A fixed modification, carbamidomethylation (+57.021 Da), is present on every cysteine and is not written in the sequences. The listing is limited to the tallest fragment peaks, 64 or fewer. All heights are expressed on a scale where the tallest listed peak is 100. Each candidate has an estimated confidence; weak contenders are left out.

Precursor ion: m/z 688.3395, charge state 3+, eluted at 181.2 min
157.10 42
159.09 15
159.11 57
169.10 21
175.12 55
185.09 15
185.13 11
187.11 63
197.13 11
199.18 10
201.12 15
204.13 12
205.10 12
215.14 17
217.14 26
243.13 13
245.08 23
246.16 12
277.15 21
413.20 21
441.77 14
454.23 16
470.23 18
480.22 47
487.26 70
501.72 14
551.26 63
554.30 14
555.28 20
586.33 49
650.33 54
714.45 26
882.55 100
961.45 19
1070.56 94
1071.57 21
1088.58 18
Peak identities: y5-CH4SO (487.26), b2 (187.11), y5 (551.26), a2 (159.11), y1 (175.12), y6 (650.33), y6-CH4SO (586.33), y4 (480.22), b2-H2O (169.10), int(PSLD) (413.20), int(PSLDAA) (555.28), y2 (246.16)
Potential peptides:
  SVAPSLDAALLDEMVASM[Oxidation]AR - fairly confident
Formula: C86H147N23O31S2 | Mass error: -5.2 ppm | From protein: Outer membrane protein assembly factor BamC (PA1011, Q9I4W2) | Position in protein: 208-227

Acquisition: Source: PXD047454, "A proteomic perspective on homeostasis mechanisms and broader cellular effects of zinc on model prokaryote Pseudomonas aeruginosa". Source species: Pseudomonas aeruginosa PAO1. Experimental condition: material: cells; medium: M9 minimal medium; time: 16 h (mid-log phase). Digestion: trypsin. Instrument for these spectra: Q Exactive.